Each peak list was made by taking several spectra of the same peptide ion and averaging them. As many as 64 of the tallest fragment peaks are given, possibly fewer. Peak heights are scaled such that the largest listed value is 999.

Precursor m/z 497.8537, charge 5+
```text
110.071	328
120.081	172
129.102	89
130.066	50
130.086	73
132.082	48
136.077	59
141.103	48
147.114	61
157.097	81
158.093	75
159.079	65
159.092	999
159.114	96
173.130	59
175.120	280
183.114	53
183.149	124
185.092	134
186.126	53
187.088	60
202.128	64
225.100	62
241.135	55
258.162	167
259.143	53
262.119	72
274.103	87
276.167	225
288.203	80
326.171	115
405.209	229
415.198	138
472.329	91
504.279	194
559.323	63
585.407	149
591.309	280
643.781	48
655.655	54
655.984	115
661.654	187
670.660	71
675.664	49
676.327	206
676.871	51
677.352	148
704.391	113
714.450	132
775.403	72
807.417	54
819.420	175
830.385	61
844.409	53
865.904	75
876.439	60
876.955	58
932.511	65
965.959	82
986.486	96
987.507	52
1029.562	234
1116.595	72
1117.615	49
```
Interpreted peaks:
175.120 → y1
276.167 → y2
405.209 → y3
504.279 → y4
591.309 → y5
704.391 → y6
819.420 → y7
932.511 → y8
1029.562 → y9
1116.595 → y10
986.486 → y18^2+
415.198 → b3
158.093 → y1-NH3
258.162 → y2-H2O
259.143 → y2-NH3
676.327 → b12-H2O^2+
157.097 → int. SP-CO
159.079 → int. AS
185.092 → int. SP
225.100 → int. HS
326.171 → int. PID
110.071 → immonium H
159.092 → immonium W
1117.615 → y10 M+1
Suggested sequence: DLWVASSC(cam)SLLHSPIDLSVETR (99%)
Mods: carbamidomethylation on C8
Chemical formula: C108H173N29O36S
Monoisotopic mass: 2484.2319 Da
Matched intensity: 59%
Taxon: Escherichia coli
Order not fixed by the main ion series: D1-W3, A5-H12

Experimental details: The sample originates from Escherichia coli. The experiment used HCD for fragmentation.